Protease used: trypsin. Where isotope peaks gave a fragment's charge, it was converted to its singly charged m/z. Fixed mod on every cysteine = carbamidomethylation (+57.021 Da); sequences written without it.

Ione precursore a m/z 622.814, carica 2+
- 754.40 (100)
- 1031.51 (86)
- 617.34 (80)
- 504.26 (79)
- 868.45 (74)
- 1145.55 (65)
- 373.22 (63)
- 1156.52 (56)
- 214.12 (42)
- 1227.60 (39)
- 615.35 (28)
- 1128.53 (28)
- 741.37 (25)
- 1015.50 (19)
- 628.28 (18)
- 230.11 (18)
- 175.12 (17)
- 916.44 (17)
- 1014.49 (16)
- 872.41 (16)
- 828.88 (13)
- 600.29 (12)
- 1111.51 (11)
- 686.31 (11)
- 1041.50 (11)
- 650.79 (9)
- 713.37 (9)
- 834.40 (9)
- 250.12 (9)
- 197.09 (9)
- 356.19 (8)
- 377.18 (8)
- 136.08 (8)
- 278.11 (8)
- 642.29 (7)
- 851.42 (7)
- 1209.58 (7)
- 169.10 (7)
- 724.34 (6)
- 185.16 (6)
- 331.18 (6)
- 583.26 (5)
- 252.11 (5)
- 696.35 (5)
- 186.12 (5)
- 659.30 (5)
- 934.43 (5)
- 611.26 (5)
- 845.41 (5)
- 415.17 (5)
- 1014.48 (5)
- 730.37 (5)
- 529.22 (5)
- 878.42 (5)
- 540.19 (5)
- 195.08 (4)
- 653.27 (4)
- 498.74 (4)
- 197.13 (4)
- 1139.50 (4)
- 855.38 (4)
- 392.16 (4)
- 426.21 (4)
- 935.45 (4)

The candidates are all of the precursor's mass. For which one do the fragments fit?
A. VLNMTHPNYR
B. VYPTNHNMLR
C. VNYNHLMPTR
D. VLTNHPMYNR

Option: C; peptide: VNYNHLMPTR.

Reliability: 0.99
Fragment ions: imm Y (136.08), y1 (175.12), a2 (186.12), b2-17 (197.09), b2 (214.12), NY-28 internal (250.12), NH internal (252.11), NY internal (278.11), y3-17 (356.19), y3 (373.22), b3 (377.18), NYN internal (392.16), YNH internal (415.17), y7-17^2 (426.21), y4 (504.26), NYNH internal (529.22), a5 (600.29), b5-17 (611.26), y5 (617.34), b5 (628.28), a6 (713.37), b6-17 (724.34), b6 (741.37), y6 (754.40), y7-17 (851.42), b7-17 (855.38), y7 (868.45), b7 (872.41), y8-17 (1014.48), y8 (1031.51), y9-17 (1128.53), y9 (1145.55)